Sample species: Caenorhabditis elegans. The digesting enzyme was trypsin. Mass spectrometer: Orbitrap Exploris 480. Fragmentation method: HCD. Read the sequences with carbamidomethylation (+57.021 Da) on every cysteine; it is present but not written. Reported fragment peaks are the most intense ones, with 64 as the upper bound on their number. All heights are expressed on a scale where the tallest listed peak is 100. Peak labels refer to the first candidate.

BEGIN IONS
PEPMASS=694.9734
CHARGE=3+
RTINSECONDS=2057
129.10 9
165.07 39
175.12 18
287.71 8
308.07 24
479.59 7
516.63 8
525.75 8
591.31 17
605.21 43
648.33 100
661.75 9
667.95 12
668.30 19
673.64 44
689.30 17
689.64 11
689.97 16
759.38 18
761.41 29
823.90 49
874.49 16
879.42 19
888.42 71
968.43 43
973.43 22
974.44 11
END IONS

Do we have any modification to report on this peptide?
Yes, the peptide bears oxidation on M1.

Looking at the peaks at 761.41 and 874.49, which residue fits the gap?
The distance between the peaks is 113.08, which fits the residue mass of leucine or isoleucine (L/I), 113.08.

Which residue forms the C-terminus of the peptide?
Arginine [R].

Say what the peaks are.
648.33  y6
888.42  y15^2
823.90  y14^2
673.64  p-64^3
605.21  b9^2
968.43  y16^2
761.41  y7
308.07  b2
879.42  y15-18^2
175.12  y1
759.38  y13^2
591.31  y5
689.30  p-17^3
874.49  y8
661.75  b10^2

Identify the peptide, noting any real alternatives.
M[Oxidation]CEEENREDLLGSISER 99%

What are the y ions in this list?
y1, y5, y6, y7, y8, y13, y14, y15 and y16.

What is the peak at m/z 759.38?
The m/z 759.38 peak is y13^2, meaning the last 13 residues (ENREDLLGSISER), charge 2+.

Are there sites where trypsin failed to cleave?
The sequence shows 1: after R7.